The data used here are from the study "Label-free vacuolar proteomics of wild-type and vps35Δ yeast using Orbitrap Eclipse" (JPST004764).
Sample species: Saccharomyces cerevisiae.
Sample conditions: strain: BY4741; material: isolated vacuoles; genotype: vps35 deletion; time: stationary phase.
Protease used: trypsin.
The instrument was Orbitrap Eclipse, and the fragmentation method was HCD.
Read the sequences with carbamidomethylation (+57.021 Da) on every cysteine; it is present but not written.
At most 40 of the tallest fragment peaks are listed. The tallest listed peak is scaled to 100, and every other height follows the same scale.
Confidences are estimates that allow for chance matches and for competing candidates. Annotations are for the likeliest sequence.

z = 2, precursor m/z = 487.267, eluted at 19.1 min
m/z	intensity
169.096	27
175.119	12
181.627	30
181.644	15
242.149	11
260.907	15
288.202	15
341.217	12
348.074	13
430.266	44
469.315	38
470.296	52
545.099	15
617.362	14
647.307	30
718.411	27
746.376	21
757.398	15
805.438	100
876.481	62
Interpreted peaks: b2 at 169.096; y1 at 175.119; y2 at 288.202; y5 at 617.362; y6 at 718.411; y7 at 805.438; y8 at 876.481
Proposed peptides: {"PASTSLEIR": "99%"}
Chemical formula: C41H72N12O15 | Calculated mass: 972.5240 Da | Explained intensity: 45% | Backbone bonds with an ion: 6 of 8 | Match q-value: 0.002 | Neutral mass: 972.519 Da | Stretches of unproven order: S5-E7